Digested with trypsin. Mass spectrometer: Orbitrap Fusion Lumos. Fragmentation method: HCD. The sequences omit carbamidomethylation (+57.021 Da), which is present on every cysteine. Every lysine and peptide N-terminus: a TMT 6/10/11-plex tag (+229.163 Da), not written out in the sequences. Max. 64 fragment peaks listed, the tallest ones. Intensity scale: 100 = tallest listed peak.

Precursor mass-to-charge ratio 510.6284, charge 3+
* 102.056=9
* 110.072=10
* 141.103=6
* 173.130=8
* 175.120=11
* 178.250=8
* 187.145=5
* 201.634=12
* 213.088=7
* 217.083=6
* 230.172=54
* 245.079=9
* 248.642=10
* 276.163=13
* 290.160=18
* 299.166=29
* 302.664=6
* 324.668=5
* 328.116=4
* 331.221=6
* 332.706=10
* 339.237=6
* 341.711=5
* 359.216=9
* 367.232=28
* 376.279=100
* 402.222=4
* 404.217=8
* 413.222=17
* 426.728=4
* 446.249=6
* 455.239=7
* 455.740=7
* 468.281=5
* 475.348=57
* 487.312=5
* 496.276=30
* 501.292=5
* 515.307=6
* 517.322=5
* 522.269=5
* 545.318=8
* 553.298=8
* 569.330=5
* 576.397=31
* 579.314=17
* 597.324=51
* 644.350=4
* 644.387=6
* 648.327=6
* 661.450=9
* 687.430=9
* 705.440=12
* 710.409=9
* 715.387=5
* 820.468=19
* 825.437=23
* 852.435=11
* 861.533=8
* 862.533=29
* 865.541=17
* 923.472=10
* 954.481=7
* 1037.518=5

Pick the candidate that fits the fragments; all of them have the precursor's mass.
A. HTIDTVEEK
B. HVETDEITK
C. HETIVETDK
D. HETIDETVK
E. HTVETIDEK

D

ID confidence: 99%
Peak labels: 376.279 -> y1 | 475.348 -> y2 | 230.172 -> whole tag | 597.324 -> b3 | 576.397 -> y3 | 496.276 -> b2 | 299.166 -> b3^2 | 367.232 -> b1 | 825.437 -> b5 | 820.468 -> y5 | 290.160 -> b3-H2O^2 | 579.314 -> b3-H2O | 413.222 -> b5^2 | 705.440 -> y4 | 110.072 -> H immonium | 248.642 -> b2^2 | 245.079 -> int(DE) | 102.056 -> E immonium | 710.409 -> b4 | 687.430 -> y4-H2O | 404.217 -> b5-H2O^2 | 954.481 -> b6 | 339.237 -> a1 | 217.083 -> int(DE-CO) | 468.281 -> a2 | 569.330 -> a3 | 1037.518 -> b7-H2O | 402.222 -> y5-NH3^2